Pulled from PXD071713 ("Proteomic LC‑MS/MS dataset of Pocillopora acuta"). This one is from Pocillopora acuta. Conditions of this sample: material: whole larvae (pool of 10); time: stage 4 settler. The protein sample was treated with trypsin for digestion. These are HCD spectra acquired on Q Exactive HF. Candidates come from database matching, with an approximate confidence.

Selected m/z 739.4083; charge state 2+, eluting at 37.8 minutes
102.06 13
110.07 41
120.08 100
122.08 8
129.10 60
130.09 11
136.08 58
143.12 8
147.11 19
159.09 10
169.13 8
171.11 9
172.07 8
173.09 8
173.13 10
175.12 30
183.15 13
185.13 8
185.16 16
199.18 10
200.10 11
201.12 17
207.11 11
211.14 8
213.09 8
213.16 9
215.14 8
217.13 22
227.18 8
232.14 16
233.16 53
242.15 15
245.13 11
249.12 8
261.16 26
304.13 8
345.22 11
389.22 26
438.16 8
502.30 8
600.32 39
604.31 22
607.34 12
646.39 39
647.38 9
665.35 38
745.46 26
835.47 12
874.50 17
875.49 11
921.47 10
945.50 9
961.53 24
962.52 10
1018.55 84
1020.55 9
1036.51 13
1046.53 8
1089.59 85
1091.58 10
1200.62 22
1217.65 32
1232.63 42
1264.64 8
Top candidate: FLQAGSEVSTLLGR
Confidence: fairly confident
PTMs: none
Molecular formula: C65H108N18O21
Matched intensity: 55%
Bonds covered: 10 of 13
Protein: ATP synthase subunit beta (pdam_00025797, A0A3M6T4N5)
Location: 471-484
Observed mass: 1476.802 Da
Peaks accounted for:
y1 175.12
y2 232.14
y3 345.22
y6 646.39
y7 745.46
y8 874.50
y9 961.53
y10 1018.55
y11 1089.59
y12 1217.65
b2 261.16
b3 389.22
b6 604.31
y12-17 1200.62
y12-18^2+ 600.32
a2 233.16
internal-LG-28 143.12
internal-LG 171.11
internal-LL-28 199.18
internal-QA 200.10
internal-TL 215.14
internal-LL 227.18
internal-LQ 242.15
Imm-E 102.06
Imm-F 120.08